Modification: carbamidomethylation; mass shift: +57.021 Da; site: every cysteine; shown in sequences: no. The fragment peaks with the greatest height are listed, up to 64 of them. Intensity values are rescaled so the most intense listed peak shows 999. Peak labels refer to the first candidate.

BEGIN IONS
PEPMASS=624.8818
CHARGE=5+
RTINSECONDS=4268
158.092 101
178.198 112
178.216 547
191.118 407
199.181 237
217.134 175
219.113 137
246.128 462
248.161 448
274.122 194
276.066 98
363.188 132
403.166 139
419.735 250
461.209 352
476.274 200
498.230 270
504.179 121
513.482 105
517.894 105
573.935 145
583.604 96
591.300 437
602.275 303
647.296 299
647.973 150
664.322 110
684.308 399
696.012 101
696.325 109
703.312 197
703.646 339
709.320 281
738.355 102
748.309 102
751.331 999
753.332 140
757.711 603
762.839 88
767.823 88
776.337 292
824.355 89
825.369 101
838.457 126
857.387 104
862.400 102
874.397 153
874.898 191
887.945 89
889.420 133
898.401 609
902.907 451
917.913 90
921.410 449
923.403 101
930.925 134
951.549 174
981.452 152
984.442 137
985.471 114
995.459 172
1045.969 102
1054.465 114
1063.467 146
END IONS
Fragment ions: {"y6": 751.331, "y7": 898.401, "a2": 246.128, "b15++": 902.907, "y2": 248.161, "y5": 591.300, "b15+++": 602.275, "b12++": 776.337, "b18+++": 709.320, "y8++": 498.230, "y4": 476.274, "b2": 274.122, "b14++ iso1": 874.898, "y8": 995.459, "b14++": 874.397, "b8": 981.452, "b18++": 1063.467, "b3": 403.166, "b16++": 984.442, "y3": 363.188, "CDLD internal": 504.179, "b18-H2O++": 1054.465, "b11++": 696.325, "b12+++": 517.894, "b7": 825.369, "CD internal": 276.066, "b12-NH3++": 767.823}
Likeliest peptide: CLEVEGHRLCHCPVGYTGPFCDLDTK
Chance of being right: 99%
PTMs: only the fixed ones | Calculated monoisotopic mass: 3119.3722 Da | Bond coverage: 16 of 25 | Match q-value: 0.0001 | Neutral mass: 3119.373 Da | Residues the ladder does not order: C1-L2, V4-H7, L9-H11, P13-V14, T17-G18, T25-K26

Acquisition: The analysed material came from Macaca mulatta. Sample conditions: material: depleted plasma; health: cortical injury of primary motor cortex; time: 14 days after injury (before second infusion). Peptides were generated by digestion with trypsin. Acquisition: HCD on Orbitrap Fusion Lumos.